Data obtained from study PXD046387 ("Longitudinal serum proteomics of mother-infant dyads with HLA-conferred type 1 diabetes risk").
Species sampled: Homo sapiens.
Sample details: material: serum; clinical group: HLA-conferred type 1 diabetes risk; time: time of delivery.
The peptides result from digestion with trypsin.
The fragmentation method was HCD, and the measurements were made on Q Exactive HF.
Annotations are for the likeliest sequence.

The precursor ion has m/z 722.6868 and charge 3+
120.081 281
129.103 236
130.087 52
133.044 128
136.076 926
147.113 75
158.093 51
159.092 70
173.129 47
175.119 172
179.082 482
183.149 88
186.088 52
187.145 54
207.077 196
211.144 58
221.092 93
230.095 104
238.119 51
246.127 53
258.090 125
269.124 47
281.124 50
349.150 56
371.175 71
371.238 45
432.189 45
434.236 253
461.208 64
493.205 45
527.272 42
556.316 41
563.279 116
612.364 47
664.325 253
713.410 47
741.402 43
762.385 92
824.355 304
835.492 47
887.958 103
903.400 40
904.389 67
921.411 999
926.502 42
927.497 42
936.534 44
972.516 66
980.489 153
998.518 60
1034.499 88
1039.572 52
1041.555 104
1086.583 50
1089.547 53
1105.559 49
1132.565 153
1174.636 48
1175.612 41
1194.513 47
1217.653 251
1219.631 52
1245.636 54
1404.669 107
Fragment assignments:
ion	m/z
y8	921.411
imm. Y	136.076
a1	179.082
y7	824.355
y6	664.325
y4	434.236
a10	1217.653
b1	207.077
y1	175.119
b9	1132.565
y17++	980.489
imm. C(cam)	133.044
internal PC(cam)	258.090
y5	563.279
y12	1404.669
internal PC(cam)-CO	230.095
y15++	887.958
b6	762.385
internal PI-CO	183.149
y9	1034.499
internal PIC(cam)	371.175
y8-NH3	904.389
b8	972.516
y8++	461.208
internal PI	211.144
b10	1245.636
internal GQ	186.088
y1-NH3	158.093
y10	1194.513
b4	493.205
internal TIR	371.238
y8-H2O	903.400
Candidates:
1. (carb)-YGQTIRPIC(cam)LPC(cam)TEGTTR (confidence 85%)
Mods: carbamylation on the N-terminus, carbamidomethylation on C9 and carbamidomethylation on C12; Molecular formula: C90H148N28O30S2; Theoretical neutral mass: 2165.0358 Da; Precursor mass error: +1.3 ppm; Matched intensity: 73%; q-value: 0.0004; Protein match: Complement factor B (CFB, P00751); Protein's organism: Homo sapiens; Stretches of unproven order: G2-Q3, I5-R6, P7-I8, G15-T17